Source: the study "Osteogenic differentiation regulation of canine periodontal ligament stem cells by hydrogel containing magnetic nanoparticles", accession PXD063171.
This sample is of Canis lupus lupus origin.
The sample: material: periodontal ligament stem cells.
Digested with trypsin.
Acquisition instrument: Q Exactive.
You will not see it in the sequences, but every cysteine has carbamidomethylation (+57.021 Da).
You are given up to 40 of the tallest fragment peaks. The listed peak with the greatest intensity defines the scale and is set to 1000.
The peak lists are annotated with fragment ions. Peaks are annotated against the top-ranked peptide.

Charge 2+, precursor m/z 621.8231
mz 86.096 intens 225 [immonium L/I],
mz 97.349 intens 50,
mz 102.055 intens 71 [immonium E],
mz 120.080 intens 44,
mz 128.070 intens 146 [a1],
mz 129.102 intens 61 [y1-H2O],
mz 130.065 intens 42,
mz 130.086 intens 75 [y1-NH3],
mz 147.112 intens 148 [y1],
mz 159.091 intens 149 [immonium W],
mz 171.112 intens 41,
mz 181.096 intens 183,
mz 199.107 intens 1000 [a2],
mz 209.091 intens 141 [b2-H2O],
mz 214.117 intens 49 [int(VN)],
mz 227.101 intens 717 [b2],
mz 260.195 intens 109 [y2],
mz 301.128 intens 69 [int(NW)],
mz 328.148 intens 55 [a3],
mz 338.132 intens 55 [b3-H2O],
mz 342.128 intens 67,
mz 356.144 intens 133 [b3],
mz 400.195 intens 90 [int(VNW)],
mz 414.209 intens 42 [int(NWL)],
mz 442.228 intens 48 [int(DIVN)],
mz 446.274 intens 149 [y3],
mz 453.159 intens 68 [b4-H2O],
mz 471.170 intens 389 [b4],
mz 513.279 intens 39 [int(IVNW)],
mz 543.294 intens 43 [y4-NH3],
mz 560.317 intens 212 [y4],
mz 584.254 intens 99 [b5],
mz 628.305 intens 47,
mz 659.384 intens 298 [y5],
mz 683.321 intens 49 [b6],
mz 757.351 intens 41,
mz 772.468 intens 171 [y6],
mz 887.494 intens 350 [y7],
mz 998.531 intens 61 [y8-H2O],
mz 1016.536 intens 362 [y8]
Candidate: [Delta:H(2)C(2)]-EAEDIVNWLK
Reliability: high, 85%
Not ruled out: other (very low, 15%)
Precursor error: +2.0 ppm
Share of listed intensity explained: 92%
Cleavages seen: 8 of 9
Source protein: Protein disulfide-isomerase (P4HB, A0A8C0RUF5)
Location: 123-132
Taxon: Canis lupus